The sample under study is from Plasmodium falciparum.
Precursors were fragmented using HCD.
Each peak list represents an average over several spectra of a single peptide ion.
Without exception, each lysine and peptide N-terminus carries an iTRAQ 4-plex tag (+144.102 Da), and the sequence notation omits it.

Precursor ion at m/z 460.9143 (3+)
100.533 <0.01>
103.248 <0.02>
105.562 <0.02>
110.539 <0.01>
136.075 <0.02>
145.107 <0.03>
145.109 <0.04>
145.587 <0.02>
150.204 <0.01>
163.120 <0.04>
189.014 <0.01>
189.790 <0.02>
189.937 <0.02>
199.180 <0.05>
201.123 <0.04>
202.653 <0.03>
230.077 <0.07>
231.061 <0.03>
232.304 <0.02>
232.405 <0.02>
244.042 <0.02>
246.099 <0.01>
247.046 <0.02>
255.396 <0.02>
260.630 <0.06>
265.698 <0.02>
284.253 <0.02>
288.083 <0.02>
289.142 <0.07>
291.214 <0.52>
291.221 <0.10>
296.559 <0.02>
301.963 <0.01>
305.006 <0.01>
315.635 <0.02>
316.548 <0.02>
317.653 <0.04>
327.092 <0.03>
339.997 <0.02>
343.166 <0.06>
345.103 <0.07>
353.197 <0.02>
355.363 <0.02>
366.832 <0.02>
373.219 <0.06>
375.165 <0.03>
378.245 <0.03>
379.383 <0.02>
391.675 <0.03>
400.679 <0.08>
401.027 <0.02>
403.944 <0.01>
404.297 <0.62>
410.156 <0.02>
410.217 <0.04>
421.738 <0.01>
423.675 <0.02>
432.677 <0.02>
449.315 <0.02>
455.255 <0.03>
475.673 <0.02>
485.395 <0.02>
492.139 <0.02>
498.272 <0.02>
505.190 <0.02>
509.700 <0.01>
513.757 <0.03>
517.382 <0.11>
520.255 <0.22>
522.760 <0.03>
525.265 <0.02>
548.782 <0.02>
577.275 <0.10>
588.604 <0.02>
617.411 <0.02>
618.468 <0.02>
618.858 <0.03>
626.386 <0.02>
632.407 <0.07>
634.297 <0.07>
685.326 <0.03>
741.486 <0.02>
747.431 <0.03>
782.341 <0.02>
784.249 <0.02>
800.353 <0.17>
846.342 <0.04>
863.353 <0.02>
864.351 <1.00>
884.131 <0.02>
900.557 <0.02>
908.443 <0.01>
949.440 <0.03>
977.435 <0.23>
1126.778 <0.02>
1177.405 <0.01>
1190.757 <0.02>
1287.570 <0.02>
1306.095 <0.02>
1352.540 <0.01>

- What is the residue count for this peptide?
  Length: 10 residues.

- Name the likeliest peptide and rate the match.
  DLM[+15.9949]GGDDLIK - secure

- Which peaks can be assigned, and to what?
  291.21  y1
404.30  y2
202.65  y2^2
517.38  y3
632.41  y4
747.43  y5
373.22  b2
520.26  b3
577.28  b4
634.30  b5
864.35  b7
977.44  b8
685.33  b6-CH4SO
800.35  b7-CH4SO
846.34  b7-H2O
949.44  a8
230.08  int. GGD
231.06  int. DD
288.08  int. GDD
345.10  int. GGDD
375.17  int. LM[+15.9949]GG
145.11  tag ion

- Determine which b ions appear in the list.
  b2, b3, b4, b5, b7 and b8.

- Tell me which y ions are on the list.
  y1, y2, y3, y4 and y5.

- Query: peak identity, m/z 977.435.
  The peak at m/z 977.435 belongs to b8, i.e. the first 8 residues (DLMGGDDL), charge 1+.